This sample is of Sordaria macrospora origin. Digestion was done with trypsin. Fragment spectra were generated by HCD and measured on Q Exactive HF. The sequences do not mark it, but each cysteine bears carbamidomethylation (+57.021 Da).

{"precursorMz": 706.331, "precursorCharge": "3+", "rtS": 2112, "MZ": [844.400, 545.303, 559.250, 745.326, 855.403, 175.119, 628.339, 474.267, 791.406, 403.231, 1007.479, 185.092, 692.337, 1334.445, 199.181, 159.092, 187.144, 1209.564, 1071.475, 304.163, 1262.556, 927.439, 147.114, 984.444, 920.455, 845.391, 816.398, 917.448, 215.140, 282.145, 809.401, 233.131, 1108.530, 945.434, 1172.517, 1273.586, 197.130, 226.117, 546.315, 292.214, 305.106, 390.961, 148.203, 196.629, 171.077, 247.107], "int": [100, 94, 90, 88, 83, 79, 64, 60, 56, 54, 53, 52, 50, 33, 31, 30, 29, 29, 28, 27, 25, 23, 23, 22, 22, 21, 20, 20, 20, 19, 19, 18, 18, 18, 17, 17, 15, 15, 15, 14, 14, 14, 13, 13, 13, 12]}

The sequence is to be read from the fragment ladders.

The 3+ precursor ion, m/z 706.331, has neutral mass 2115.971 Da.

y ions in order from the C-terminus, measured from water plus a proton (19.018):
y1 175.119: +156.101 = R
y2 304.163: +129.044 = E
y3 403.231: +99.068 = V
y4 474.267: +71.036 = A
y5 545.303: +71.036 = A
y6 692.337: +147.034 = M(+15.99)
y7 855.403: +163.066 = Y
y8 984.444: +129.041 = E
y9 1071.475: +87.031 = S
y10 1172.517: +101.042 = T
From: last y ion; to: whole peptide (MH+); difference: 944.46 = an unresolved gap

We read the b series from the N-terminus, starting from a proton (1.007):
b(n) 559.250: +558.243 = an unresolved gap
b(n) 745.326: +186.076 = W
b(n) 844.400: +99.074 = V
b(n) 945.434: +101.034 = T
b(n) 1262.556: +317.122 = a gap, perhaps M + W

Together the steps give (558.243 Da)WVTTSEYM[Oxidation]AAVER, with each open stretch written as its mass.

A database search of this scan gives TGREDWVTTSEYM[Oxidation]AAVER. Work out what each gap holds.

- TGRED: calculated 558.240, observed 558.243
The peptide's calculated mass is 2115.953 Da.

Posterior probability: 0.99
What each peak is: {"W immonium": 159.092, "y(1)": 175.119, "y(2)": 304.163, "y(3)": 403.231, "y(4)": 474.267, "y(5)": 545.303, "b(5)": 559.250, "y(6)-64": 628.339, "y(6)": 692.337, "b(6)": 745.326, "y(7)-64": 791.406, "a(7)": 816.398, "b(7)": 844.400, "y(7)": 855.403, "a(8)": 917.448, "b(8)-18": 927.439, "b(8)": 945.434, "y(8)": 984.444, "y(9)-64": 1007.479, "y(9)": 1071.475, "y(10)-64": 1108.530, "y(10)": 1172.517, "b(11)": 1262.556, "y(11)": 1273.586}